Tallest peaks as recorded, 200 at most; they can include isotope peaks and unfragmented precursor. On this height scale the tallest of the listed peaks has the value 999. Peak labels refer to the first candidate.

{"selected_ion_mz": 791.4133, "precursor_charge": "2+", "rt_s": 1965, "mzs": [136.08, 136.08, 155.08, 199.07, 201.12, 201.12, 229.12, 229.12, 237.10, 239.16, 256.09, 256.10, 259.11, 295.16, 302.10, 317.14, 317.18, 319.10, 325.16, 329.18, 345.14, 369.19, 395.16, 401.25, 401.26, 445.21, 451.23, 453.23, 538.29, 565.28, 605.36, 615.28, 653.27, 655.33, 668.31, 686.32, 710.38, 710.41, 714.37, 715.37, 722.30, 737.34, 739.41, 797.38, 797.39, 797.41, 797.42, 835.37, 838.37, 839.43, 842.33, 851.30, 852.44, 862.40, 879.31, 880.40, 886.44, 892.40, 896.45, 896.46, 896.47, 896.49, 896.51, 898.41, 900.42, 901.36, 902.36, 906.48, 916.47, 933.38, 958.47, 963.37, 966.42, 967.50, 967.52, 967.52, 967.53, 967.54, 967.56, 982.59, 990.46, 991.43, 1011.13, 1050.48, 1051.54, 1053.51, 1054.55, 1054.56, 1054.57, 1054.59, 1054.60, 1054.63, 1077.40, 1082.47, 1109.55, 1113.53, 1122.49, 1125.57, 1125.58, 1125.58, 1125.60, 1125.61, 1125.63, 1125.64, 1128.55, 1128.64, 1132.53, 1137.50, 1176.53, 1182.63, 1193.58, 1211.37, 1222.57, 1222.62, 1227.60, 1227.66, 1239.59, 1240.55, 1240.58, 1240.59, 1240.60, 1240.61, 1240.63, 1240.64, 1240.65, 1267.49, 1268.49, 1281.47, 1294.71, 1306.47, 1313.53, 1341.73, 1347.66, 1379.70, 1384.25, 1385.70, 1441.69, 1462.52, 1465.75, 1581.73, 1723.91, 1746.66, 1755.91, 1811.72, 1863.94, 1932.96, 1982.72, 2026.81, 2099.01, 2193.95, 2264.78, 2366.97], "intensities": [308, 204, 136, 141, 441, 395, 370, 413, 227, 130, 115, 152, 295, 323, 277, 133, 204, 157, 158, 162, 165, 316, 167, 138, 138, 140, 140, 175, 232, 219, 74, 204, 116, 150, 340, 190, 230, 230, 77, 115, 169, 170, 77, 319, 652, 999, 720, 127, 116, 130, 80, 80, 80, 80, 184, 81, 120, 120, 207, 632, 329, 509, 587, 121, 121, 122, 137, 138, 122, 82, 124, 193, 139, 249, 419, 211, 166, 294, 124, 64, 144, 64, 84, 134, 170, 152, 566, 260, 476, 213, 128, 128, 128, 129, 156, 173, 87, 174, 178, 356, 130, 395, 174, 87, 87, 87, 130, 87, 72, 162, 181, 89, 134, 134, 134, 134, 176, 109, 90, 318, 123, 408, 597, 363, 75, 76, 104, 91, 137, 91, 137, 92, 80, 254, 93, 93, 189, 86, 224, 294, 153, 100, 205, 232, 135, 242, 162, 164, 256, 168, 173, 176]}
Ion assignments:
ion	m/z
y2+ +YI	295.16
y4+ +SR	538.29
y6+ +AT	710.38
y7+ +S	797.41
y8+ +V	896.49
y9+ +A	967.52
y10+ +S	1054.56
y11+ +A	1125.58
y12+ +D	1240.61
b2+ +DL	229.12
y12-H2O+	1222.62
b12-H2O+	1113.53
a2+	201.12
imm. Y	136.08
Top candidate: DLLDASAVSATSRYI (prob. 0.99)
Formula: C68H112N18O25 | Calculated mass: 1580.8046 Da | Mass error: +4.7 ppm | Backbone bonds with an ion: 10 of 14 | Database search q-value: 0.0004 | Protein: Syntaxin-10 (STX10, O60499) | Taxon: Homo sapiens | Observed mass: 1580.812 Da

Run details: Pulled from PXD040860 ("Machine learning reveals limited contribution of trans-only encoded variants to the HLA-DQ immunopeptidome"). Sample from Homo sapiens. The sample: run type: fraction series; strain: IHW09090; material: HLA-homozygous B lymphoblastoid cells; medium: RPMI with 15% fetal bovine serum and sodium pyruvate; extract: HLA-DQ-bound peptides (SPVL3 antibody affinity eluate); fraction: RP-HPLC fraction 23. Was there a digestion step? No, the peptides were measured without protease treatment. The experiment used TripleTOF 5600 as its mass spectrometer.